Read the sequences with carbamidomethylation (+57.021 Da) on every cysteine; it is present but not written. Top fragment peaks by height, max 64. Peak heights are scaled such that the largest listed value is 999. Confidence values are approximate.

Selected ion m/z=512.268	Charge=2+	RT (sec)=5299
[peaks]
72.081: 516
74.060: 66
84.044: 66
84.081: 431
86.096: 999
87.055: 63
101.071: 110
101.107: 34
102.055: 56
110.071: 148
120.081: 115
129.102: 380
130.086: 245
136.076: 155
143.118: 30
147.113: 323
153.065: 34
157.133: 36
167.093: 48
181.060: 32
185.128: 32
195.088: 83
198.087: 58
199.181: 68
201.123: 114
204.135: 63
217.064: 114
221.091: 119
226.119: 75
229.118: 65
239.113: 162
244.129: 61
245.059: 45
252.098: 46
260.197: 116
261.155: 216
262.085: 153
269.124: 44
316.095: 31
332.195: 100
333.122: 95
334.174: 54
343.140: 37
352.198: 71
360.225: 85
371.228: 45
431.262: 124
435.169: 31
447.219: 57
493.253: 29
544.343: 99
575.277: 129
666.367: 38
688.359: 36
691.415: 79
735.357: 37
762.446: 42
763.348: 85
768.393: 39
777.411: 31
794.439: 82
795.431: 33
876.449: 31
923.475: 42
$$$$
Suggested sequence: M(+15.99)NAFLAVNK - 99%
Molecular formula: C45H74N12O13S
Calculated monoisotopic mass: 1022.5219 Da
Cleavages seen: 7 of 8
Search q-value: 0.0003
From protein: Cytosol aminopeptidase (pepA, O25294)
Residues: 221-229
Organism: Helicobacter pylori
Precursor neutral mass: 1022.521 Da
Marked peaks: immonium V at 72.08; immonium K-NH3 at 84.08; immonium L/I at 86.10; immonium N at 87.06; immonium K at 101.11; immonium F at 120.08; y1-H2O at 129.10; y1-NH3 at 130.09; y1 at 147.11; int LA-CO at 157.13; int LA at 185.13; b2-CH4SO at 198.09; y2-NH3 at 244.13; b2-NH3 at 245.06; y2 at 261.16; b2 at 262.09; b3-CH4SO at 269.12; b3-NH3 at 316.10; int AFL at 332.20; b3 at 333.12; y3 at 360.23; y4 at 431.26; y5 at 544.34; y6 at 691.42; y7 at 762.45

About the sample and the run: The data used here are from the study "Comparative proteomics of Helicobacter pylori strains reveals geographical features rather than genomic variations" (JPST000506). Protein cleavage by trypsin.